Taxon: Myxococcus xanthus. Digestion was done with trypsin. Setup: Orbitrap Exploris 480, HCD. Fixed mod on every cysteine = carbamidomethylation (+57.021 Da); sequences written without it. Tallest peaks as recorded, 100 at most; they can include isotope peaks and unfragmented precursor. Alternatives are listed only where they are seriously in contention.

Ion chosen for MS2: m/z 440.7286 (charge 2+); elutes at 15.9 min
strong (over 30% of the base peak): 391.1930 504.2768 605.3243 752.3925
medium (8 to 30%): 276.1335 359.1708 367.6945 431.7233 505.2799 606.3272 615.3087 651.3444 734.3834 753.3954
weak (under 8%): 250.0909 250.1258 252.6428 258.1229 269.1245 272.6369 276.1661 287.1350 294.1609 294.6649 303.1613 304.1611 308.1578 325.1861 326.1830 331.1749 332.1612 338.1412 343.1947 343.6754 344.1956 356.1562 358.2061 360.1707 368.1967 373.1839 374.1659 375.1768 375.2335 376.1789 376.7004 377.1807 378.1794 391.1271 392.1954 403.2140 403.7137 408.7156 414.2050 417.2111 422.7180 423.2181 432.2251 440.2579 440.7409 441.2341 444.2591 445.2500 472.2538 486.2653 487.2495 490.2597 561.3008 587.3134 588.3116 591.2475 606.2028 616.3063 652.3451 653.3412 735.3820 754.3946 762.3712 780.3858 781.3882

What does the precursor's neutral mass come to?
(m/z − 1.00728) × 2 = 879.443 Da.

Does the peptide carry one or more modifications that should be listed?
None to report.

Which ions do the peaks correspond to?
| m/z | ion |
|---|---|
| 304.1611 | y_2 |
| 391.1930 | y_3 |
| 504.2768 | y_4 |
| 252.6428 | y_4^2 |
| 605.3243 | y_5 |
| 752.3925 | y_6 |
| 376.7004 | y_6^2 |
| 276.1335 | b_3 |
| 377.1807 | b_4 |
| 287.1350 | y_2-NH3 |
| 373.1839 | y_3-H2O |
| 374.1659 | y_3-NH3 |
| 486.2653 | y_4-H2O |
| 487.2495 | y_4-NH3 |
| 587.3134 | y_5-H2O |
| 294.1609 | y_5-H2O^2 |
| 734.3834 | y_6-H2O |
| 367.6945 | y_6-H2O^2 |
| 403.2140 | y_7-H2O^2 |
| 258.1229 | b_3-H2O |
| 359.1708 | b_4-H2O |
| 472.2538 | b_5-H2O |
| 431.7233 | precursor-H2O^2 |
| 294.6649 | y_5-H2O^2 iso1 |
| 360.1707 | b_4-H2O iso1 |
| 368.1967 | y_6-H2O^2 iso1 |
| 392.1954 | y_3 iso1 |
| 403.7137 | y_7-H2O^2 iso1 |
| 432.2251 | precursor-H2O^2 iso1 |
| 505.2799 | y_4 iso1 |
| 588.3116 | y_5-H2O iso1 |
| 606.3272 | y_5 iso1 |
| 735.3820 | y_6-H2O iso1 |
| 753.3954 | y_6 iso1 |
| 754.3946 | y_6 iso2 |

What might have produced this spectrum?
GAFTISER [almost certain, 99%]

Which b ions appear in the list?
b3 and b4.

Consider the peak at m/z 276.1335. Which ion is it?
m/z 276.1335 is assigned as b_3, that is, the first 3 residues (GAF), charge 1+.

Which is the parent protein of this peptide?
diguanylate cyclase (HNV28_36875, A0A7Y4IR32), residues 639 to 646; number of other genes with the same peptide: 1.

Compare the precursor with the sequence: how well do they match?
Calculated m/z: 440.7298; error: -2.7 ppm.